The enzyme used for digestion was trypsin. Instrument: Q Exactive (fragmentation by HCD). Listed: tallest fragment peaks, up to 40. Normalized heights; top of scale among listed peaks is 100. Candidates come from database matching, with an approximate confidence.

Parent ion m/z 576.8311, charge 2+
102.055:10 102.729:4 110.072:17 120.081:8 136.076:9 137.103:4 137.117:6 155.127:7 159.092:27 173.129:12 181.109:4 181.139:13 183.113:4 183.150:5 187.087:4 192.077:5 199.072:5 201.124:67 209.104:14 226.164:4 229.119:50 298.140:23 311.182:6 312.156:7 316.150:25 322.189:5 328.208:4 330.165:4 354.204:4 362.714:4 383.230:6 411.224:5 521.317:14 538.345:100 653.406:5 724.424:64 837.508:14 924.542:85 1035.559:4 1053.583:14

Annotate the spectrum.
  102.055 imm E
  120.081 imm F
  159.092 imm W
  181.139 y1+
  201.124 a2+
  229.119 b2+
  298.140 b3-H2O+
  311.182 y2-NH3+
  312.156 int ESL-H2O
  316.150 b3+
  328.208 y2+
  330.165 int ESL
  354.204 y5-NH3++
  362.714 y5++
  411.224 b4-H2O+
  521.317 y4-NH3+
  538.345 y4+
  724.424 y5+
  837.508 y6+
  924.542 y7+
  1053.583 y8+

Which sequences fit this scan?
VESLWPIFR(+6) (prob. 99%)

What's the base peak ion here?
m/z 538.345 corresponds to y4+, i.e. the last 4 residues (PIFR), charge 1+.